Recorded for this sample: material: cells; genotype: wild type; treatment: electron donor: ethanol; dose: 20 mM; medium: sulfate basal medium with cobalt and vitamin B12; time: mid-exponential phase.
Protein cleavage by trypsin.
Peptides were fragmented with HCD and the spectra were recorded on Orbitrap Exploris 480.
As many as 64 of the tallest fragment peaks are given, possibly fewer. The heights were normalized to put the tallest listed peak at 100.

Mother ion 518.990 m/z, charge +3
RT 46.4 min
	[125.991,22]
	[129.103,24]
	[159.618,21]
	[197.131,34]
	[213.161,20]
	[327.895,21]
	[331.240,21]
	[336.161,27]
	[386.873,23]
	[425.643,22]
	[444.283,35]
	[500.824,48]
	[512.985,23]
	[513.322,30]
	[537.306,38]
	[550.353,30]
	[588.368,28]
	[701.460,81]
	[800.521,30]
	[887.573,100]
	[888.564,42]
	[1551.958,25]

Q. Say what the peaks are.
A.
y3: 331.240
y5: 588.368
y6: 701.460
y7: 800.521
y8: 887.573
y8^2: 444.283
y9^2: 500.824
y10^2: 550.353
y1-18: 129.103
b5-18: 537.306
precursor-18^3: 512.985
int(VL): 213.161
precursor-18^3 M+1: 513.322

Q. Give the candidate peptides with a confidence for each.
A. QLDVVLSVLEKLAK [99%]

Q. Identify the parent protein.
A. Glycine acetyltransferase (C3Y92_01700, A0A4V0YQE5, Solidesulfovibrio carbinolicus), residues 381 to 394.

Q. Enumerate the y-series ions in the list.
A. y3, y5, y6, y7, y8, y9 and y10.

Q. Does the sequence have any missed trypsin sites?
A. Total missed: 1 (after K11).